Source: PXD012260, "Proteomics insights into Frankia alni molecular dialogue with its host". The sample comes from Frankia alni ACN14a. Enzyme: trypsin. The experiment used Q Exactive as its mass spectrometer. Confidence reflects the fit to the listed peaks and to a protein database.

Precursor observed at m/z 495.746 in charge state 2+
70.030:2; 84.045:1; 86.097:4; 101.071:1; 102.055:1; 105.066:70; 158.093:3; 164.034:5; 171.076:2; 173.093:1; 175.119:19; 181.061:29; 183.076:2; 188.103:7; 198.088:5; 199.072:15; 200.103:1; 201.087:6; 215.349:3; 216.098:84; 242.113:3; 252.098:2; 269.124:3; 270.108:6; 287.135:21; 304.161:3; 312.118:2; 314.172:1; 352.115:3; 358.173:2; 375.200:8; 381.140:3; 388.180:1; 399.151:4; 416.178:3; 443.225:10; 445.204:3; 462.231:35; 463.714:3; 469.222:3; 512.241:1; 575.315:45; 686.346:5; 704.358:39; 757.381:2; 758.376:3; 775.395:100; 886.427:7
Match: SQAELSAER
ID confidence: 0.99
Other possibilities: none close
Chemical formula: C39H67N13O17
Backbone bonds with an ion: 7 of 8
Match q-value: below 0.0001
Protein match: Uncharacterized protein (FRAAL6767, Q0RAZ8)
Position in protein: 106-114
Neutral mass: 989.477 Da
Fragment matches:
175.12 y1
304.16 y2
375.20 y3
462.23 y4
575.32 y5
704.36 y6
775.40 y7
216.10 b2
287.14 b3
416.18 b4
158.09 y1-17
358.17 y3-17
445.20 y4-17
686.35 y6-18
757.38 y7-18
886.43 y8-17
443.23 y8-18(2+)
198.09 b2-18
199.07 b2-17
269.12 b3-18
270.11 b3-17
399.15 b4-17
188.10 a2
388.18 a4
173.09 internal-AE-28
183.08 internal-AE-18
200.10 internal-QA
201.09 internal-AE
314.17 internal-AEL
84.05 Imm-E-18
86.10 Imm-L/I
101.07 Imm-Q
102.06 Imm-E